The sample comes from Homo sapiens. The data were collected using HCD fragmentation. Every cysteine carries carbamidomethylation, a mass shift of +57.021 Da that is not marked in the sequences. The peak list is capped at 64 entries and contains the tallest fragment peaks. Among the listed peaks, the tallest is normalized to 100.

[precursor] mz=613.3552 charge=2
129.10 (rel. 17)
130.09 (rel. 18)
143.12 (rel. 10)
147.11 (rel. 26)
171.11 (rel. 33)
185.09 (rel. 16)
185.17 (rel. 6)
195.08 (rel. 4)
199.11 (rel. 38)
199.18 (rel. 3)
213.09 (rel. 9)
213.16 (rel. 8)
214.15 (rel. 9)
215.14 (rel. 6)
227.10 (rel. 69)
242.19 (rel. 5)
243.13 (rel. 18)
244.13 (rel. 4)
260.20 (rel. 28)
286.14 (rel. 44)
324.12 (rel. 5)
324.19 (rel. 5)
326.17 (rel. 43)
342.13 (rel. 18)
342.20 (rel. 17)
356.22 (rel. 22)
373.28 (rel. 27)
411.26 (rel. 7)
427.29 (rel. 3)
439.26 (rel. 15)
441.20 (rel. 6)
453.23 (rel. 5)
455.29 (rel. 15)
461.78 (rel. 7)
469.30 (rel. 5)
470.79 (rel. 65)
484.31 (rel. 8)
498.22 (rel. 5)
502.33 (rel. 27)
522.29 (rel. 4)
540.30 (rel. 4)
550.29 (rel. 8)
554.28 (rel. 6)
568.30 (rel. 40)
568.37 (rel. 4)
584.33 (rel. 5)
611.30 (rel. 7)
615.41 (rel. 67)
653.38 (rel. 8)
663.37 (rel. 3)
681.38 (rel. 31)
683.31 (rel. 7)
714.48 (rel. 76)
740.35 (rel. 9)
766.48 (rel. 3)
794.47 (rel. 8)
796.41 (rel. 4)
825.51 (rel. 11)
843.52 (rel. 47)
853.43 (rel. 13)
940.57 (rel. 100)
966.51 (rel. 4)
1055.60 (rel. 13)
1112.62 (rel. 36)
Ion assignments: 129.10 y1-H2O, 130.09 y1-NH3, 143.12 a2, 147.11 y1, 171.11 b2, 185.09 int. DP-CO, 185.17 int. VL-CO, 199.11 int. PE-CO, 213.09 int. DP, 213.16 int. VL, 215.14 int. LE-CO, 227.10 int. PE, 242.19 y2-H2O, 243.13 int. LE, 260.20 y2, 286.14 b3, 324.12 int. DPE-H2O, 324.19 int. EVL-H2O, 326.17 int. PEV, 342.13 int. DPE, 342.20 int. EVL, 356.22 int. LEI, 373.28 y3, 439.26 int. PEVL, 441.20 int. DPEV, 455.29 int. VLEI, 461.78 y8-H2O(2+), 469.30 int. LEIL, 470.79 y8(2+), 484.31 y4-H2O, 502.33 y4, 568.30 int. PEVLE, 611.30 b6, 615.41 y5, 681.38 int. PEVLEI, 714.48 y6, 825.51 y7-H2O, 843.52 y7, 853.43 b8, 940.57 y8, 966.51 b9, 1055.60 y9, 1112.62 y10
Candidates:
- IGDPEVLEILK, 0.99
Elemental formula: C56H96N12O18
Calculated mass: 1224.6966 Da
Mass error: -0.6 ppm
Matched intensity: 91%
Cleavages seen: 10 of 10
Source protein: Deoxyhypusine hydroxylase (DOHH, Q9BU89)
Order not fixed by the main ion series: none